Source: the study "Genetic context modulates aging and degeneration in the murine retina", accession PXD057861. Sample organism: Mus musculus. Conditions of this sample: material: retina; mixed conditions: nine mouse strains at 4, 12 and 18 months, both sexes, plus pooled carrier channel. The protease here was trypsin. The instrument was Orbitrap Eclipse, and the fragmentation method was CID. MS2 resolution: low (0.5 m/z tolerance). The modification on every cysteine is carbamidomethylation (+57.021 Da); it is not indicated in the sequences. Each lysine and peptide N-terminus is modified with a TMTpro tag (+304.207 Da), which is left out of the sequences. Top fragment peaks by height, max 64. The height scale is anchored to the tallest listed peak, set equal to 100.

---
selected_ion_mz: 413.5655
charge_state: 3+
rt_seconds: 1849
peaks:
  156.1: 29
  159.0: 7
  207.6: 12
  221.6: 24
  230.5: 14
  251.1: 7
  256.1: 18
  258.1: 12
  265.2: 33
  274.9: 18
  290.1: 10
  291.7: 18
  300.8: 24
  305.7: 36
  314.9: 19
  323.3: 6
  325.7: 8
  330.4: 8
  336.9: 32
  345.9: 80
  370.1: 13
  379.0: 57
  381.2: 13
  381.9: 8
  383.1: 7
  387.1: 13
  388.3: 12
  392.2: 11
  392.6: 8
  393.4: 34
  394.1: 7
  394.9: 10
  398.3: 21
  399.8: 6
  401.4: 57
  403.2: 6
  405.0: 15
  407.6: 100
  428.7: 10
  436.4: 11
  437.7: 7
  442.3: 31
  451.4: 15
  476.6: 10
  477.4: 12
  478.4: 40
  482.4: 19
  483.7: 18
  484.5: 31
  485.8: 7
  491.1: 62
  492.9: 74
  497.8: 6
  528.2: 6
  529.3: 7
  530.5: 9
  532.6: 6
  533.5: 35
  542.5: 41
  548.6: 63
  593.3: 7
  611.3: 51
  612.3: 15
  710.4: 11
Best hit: HSVEVQVH - 0.99
Mods: only the fixed ones; Elemental formula: C48[13C]7H88N14[15N]2O16; Calculated mass: 1237.6740 Da; Error: +0.6 ppm; Explained intensity: 37%; Cleavages seen: 7 of 7; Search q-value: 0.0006; Source protein: Cytosolic acyl coenzyme A thioester hydrolase (Acot7, Q91V12); Protein positions: 135-142; Observed mass: 1237.675 Da; Peptide ends: one end was not made by the enzyme; Order not fixed by the main ion series: none
Annotation: 156.1 -> y1 | 221.6 -> b1²⁺ | 265.2 -> b2²⁺ | 314.9 -> b3²⁺ | 379.0 -> b4²⁺ | 407.6 -> p-H2O³⁺ | 428.7 -> b5²⁺ | 442.3 -> b1 | 482.4 -> y4 | 492.9 -> b6²⁺ | 529.3 -> b2 | 542.5 -> b7²⁺ | 611.3 -> y5 | 612.3 -> y5 iso1 | 710.4 -> y6